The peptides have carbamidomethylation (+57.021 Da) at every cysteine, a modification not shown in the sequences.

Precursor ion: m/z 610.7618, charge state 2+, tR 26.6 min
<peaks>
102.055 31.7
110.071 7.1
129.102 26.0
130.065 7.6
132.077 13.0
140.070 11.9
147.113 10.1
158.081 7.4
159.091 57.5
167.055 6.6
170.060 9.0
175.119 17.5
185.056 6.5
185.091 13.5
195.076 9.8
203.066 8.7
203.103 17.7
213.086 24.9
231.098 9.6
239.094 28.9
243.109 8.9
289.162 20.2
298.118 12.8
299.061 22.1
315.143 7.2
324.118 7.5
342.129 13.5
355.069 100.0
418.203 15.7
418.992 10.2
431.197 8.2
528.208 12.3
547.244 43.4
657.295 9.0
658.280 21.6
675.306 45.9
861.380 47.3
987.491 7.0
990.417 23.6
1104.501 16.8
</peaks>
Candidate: ETEWQEENR
Confidence in the match: 99%
Other contenders: none in contention
Elemental formula: C50H73N15O21
Precursor mass error: -1.2 ppm
Intensity explained: 55%
Neutral mass: 1219.509 Da
Order taken from the database: E1-T2
Peak labels:
102.055: a(1)
159.091: imm W
175.119: y(1)
203.103: a(2)
213.086: b(2)-H2O
231.098: b(2)
289.162: y(2)
315.143: internal-WQ
342.129: b(3)-H2O
418.203: y(3)
431.197: y(6)^2
528.208: b(4)-H2O
547.244: y(4)
657.295: y(5)-H2O
658.280: y(5)-NH3
675.306: y(5)
861.380: y(6)
990.417: y(7)

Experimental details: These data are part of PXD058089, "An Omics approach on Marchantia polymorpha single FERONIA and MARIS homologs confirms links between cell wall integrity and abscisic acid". Sample organism: Marchantia polymorpha. Sample conditions: run type: fraction series; material: thallus with rhizoids; pooled conditions: Tak-1, Tak-2, Mpfer-1, Mpmri-1; extract: strong cation exchange fractionation; fraction: SCX fraction 5. Proteins were digested with trypsin. Fragmentation: HCD; instrument: Q Exactive Plus.